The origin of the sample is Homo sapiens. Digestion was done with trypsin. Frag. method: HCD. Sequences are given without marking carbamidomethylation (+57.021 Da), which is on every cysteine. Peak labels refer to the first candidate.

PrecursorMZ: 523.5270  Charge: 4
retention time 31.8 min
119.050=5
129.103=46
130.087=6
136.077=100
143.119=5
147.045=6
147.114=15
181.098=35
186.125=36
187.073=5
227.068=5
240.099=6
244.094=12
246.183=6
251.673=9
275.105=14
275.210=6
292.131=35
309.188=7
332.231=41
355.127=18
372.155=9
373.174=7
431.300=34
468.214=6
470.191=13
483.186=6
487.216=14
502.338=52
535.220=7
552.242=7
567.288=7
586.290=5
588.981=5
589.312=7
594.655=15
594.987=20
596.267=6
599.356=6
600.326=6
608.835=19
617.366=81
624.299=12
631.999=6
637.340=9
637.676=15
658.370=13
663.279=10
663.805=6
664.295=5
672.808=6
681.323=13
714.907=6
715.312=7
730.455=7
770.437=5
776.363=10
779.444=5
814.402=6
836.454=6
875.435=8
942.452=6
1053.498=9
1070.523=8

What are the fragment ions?
147.114 y1 +K | 275.210 y2 +K | 332.231 y3 +G | 431.300 y4 +V | 502.338 y5 +A | 251.673 y5++ | 617.366 y6 +D | 309.188 y6++ | 730.455 y7 +I | 608.835 y11++ | 658.370 y12++ +V | 714.907 y13++ +L | 836.454 y15++ +DQ | 292.131 b2 +YQ | 535.220 b4 +QD | 663.279 b5 +Q | 776.363 b6 +L | 875.435 b7 +V | 624.299 b10++ +KED | 681.323 b11++ +N | 129.103 y1-H2O | 130.087 y1-NH3 | 599.356 y6-H2O | 600.326 y11-NH3++ | 275.105 b2-NH3 | 672.808 b11-NH3++ | 186.125 internal GK | 187.073 internal DA | 244.094 internal QD | 372.155 internal QQD | 373.174 internal KED | 487.216 internal KEDN | 136.077 immonium Y

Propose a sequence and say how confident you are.
YQQDQLVKEDNIDAVGKK
Reliability: near certain
Alternative assignments: -

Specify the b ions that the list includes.
b2, b4, b5, b6, b7, b10 and b11.

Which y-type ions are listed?
y1, y2, y3, y4, y5, y6, y7, y11, y12, y13 and y15.